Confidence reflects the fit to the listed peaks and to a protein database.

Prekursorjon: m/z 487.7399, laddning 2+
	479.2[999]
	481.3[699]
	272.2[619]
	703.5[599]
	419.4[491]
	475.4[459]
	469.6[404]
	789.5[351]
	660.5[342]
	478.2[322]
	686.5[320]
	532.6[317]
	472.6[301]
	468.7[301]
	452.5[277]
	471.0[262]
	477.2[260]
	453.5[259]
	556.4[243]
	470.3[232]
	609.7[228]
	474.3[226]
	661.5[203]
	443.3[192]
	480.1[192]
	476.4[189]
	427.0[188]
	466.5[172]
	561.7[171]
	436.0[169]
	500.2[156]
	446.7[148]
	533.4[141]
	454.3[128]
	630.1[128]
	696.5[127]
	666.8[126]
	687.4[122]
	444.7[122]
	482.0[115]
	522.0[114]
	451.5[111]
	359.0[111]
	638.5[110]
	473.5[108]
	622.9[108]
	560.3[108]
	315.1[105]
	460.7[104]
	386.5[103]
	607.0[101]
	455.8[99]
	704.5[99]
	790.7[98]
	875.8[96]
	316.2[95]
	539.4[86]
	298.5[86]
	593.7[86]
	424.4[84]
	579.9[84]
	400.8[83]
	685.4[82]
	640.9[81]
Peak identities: 272.2 = y2+; 419.4 = y3+; 532.6 = y4+; 660.5 = y5+; 789.5 = y6+; 452.5 = y7++; 443.3 = b4+; 556.4 = b5+; 703.5 = b6+; 539.4 = b5-NH3+; 685.4 = b6-H2O+; 686.5 = b6-NH3+; 479.2 = p-H2O++; 687.4 = b6-NH3+ M+1; 704.5 = b6+ M+1; 790.7 = y6+ M+1
Interpretation: ANEQLM(+15.99)PR (confidence 0.99)
Calculated monoisotopic mass: 973.4651 Da
Share of listed intensity explained: 38%
Bonds covered: 6 of 7
Neutral mass: 973.465 Da
Order not fixed by the main ion series: P7-R8

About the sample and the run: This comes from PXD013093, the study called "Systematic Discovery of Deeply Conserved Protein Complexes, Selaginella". The sample derives from Selaginella moellendorffii. Sample details: run type: fraction series; material: green tissue; extract: native protein extract, size exclusion chromatography; fraction: SEC fraction 03. Protease: trypsin. Tandem mass spectra were obtained on Orbitrap Fusion Lumos. Low-resolution MS/MS; allow 0.5 m/z on fragment masses.